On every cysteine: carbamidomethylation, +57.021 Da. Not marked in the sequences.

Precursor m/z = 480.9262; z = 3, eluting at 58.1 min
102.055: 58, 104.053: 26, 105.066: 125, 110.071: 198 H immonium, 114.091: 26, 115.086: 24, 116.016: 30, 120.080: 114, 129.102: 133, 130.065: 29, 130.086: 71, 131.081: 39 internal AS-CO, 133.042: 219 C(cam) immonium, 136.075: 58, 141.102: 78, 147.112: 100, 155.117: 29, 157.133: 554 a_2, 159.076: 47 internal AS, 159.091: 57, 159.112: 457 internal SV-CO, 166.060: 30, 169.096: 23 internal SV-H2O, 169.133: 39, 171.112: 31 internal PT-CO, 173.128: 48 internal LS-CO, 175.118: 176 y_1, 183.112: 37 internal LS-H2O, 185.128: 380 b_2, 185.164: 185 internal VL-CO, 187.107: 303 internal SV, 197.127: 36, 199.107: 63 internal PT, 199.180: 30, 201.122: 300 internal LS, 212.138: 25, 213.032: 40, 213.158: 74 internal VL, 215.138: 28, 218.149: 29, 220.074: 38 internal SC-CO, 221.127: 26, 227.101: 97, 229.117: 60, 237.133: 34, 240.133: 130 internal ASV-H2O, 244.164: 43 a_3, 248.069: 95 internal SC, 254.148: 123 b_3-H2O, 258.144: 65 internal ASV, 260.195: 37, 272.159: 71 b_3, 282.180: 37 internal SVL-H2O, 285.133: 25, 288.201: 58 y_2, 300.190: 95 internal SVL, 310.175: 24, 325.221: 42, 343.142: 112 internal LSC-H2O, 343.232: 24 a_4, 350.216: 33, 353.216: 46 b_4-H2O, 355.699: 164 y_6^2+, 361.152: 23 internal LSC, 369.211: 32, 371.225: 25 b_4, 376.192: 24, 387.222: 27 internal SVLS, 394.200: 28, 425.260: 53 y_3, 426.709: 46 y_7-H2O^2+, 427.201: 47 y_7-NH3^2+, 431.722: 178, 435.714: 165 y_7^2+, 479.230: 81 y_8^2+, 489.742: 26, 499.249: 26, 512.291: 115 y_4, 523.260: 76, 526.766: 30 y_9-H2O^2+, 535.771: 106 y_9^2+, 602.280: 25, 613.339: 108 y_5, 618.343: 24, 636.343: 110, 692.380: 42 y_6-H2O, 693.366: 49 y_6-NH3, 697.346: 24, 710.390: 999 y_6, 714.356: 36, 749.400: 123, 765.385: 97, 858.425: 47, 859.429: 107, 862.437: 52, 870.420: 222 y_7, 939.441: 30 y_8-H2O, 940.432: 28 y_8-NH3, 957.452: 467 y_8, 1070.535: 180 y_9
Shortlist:
1. LASVLSCPTSHLR [0.99]
Elemental formula: C61H105N19O19S
Precursor mass error: +0.9 ppm
Bonds covered: 11 of 12

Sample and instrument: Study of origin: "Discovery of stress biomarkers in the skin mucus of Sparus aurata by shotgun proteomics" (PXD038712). The sample under study is from Sparus aurata. Conditions of this sample: material: skin mucus; treatment: hypoxia. The digest was prepared with trypsin. Mass spectrometer used: Q Exactive.